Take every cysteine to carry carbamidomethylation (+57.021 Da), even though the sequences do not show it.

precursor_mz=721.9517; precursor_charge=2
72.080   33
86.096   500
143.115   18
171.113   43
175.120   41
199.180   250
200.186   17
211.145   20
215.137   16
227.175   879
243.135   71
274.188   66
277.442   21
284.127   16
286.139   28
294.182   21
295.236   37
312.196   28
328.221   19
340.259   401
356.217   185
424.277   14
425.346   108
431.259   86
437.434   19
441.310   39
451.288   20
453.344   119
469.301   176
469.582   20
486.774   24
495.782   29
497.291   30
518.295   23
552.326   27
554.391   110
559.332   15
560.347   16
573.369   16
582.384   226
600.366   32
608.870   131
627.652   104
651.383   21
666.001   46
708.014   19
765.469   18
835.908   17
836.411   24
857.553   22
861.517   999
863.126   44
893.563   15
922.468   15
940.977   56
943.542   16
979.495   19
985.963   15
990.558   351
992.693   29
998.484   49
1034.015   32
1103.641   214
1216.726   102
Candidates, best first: {"LLILEPLTLYVR": "99%"}
Modified residues: none | Mass error: -1.4 ppm | Explained intensity: 84% | Cleavages seen: 8 of 11 | Precursor neutral mass: 1441.889 Da | Residues the ladder does not order: P6-L7, L9-Y10
Peak identities: y1+ +R = 175.120, y2+ +V = 274.188, y5+ +TLY = 651.383, y7+ +PL = 861.517, y7++ = 431.259, y8+ +E = 990.558, y8++ = 495.782, y9+ +L = 1103.641, y9++ = 552.326, y10+ +I = 1216.726, y10++ = 608.870, b2+ +LL = 227.175, b3+ +I = 340.259, b4+ +L = 453.344, b5+ +E = 582.384, b8+ +PLT = 893.563, y8-H2O++ = 486.774, a2+ = 199.180, a4+ = 425.346, a5+ = 554.391, int PL = 211.145, int LT = 215.137, int LE = 243.135, int LTL = 328.221, int ILE = 356.217, int LILE = 469.301, imm(V) = 72.080, imm(L/I) = 86.096, a2+ isotope = 200.186

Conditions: The sample derives from Equus caballus. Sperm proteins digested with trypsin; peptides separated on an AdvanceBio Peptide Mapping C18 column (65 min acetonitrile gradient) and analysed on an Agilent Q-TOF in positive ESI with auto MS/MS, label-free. Experimental condition: material: spermatozoa; method: reversed-phase UHPLC, positive ESI, Q-TOF, auto MS/MS, label-free. enzyme=trypsin. Dissociation method: CID.